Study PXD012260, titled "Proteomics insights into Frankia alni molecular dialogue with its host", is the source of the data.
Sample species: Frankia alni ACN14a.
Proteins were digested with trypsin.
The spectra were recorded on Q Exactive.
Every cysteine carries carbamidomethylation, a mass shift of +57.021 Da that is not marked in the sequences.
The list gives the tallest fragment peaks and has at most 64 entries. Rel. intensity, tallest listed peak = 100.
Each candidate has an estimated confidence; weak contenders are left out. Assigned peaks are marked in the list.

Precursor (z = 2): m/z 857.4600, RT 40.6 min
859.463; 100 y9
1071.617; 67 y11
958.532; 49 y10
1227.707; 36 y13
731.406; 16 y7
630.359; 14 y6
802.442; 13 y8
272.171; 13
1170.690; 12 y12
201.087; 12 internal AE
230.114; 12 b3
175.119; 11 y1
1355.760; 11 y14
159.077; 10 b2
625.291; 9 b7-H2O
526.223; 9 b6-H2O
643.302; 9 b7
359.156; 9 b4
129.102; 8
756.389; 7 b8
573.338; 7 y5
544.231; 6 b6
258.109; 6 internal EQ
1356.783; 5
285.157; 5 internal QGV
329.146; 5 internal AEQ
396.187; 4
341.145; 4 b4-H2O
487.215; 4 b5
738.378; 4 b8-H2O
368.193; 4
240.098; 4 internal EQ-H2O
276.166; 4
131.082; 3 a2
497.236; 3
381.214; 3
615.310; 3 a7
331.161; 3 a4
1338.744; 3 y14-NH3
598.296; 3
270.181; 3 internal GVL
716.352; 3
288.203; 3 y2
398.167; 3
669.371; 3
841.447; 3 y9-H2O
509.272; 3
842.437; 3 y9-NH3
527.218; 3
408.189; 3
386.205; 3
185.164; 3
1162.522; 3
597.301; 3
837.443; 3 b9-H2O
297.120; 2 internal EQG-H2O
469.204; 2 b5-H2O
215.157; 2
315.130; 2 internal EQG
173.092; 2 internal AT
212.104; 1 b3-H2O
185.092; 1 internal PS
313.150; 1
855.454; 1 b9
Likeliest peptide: SAAEQGVLVGATGPSTLR
Match confidence: 99%
Precursor mass error: -0.2 ppm
Intensity explained: 86%
Bond coverage: 14 of 17
Order taken from the database: S1-A2, P14-T16